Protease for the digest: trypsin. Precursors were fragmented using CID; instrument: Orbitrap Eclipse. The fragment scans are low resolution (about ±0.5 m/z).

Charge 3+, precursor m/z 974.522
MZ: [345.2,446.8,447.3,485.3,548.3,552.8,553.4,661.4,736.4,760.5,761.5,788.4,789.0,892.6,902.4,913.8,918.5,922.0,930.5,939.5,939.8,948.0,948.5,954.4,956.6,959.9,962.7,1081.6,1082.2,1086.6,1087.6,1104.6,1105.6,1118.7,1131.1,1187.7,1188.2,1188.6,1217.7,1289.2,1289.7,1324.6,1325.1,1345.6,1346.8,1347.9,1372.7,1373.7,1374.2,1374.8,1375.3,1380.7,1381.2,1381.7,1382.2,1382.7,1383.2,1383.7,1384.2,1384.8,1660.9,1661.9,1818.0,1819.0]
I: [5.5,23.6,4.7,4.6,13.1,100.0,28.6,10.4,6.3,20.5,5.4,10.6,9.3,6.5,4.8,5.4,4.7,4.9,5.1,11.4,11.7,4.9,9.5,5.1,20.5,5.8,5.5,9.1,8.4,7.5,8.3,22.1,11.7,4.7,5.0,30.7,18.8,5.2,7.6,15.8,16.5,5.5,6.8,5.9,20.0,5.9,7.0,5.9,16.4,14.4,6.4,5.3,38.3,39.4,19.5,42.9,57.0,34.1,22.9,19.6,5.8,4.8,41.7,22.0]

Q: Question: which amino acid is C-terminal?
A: Arginine (R).

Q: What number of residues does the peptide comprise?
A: Peptide length = 25 residues.

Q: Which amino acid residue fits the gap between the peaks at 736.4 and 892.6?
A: The two peaks differ by 156.2; this matches arginine (R), residue mass 156.1.

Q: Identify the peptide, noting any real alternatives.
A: [TMTpro]-GADLVGTSLVETGVVDPDRYVEAVR, 0.99

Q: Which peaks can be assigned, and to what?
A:
  552.8 y9 2+
  1818.0 b16
  1187.7 y22 2+
  446.8 y7 2+
  1104.6 y9
  1819.0 b16 iso1
  760.5 b5
  1346.8 b11
  1374.2 b24 2+
  1289.2 b22 2+
  548.3 b3
  1105.6 y9 iso1
  788.4 y14 2+
  661.4 b4
  1081.6 y20 2+
  1087.6 y9-NH3
  1217.7 b10
  1086.6 y9-H2O
  892.6 y7
  736.4 y6
  1347.9 b11 iso1
  345.2 y3
  1324.6 b23 2+
  761.5 b5 iso1
  1131.1 y21 2+
  902.4 y16 2+
  918.5 b7
  1118.7 b9

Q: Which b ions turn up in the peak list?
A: b3, b4, b5, b7, b9, b10, b11, b16, b22, b23 and b24.

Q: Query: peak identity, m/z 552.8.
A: m/z 552.8 is due to y9 2+, that is, the last 9 residues (PDRYVEAVR), charge 2+.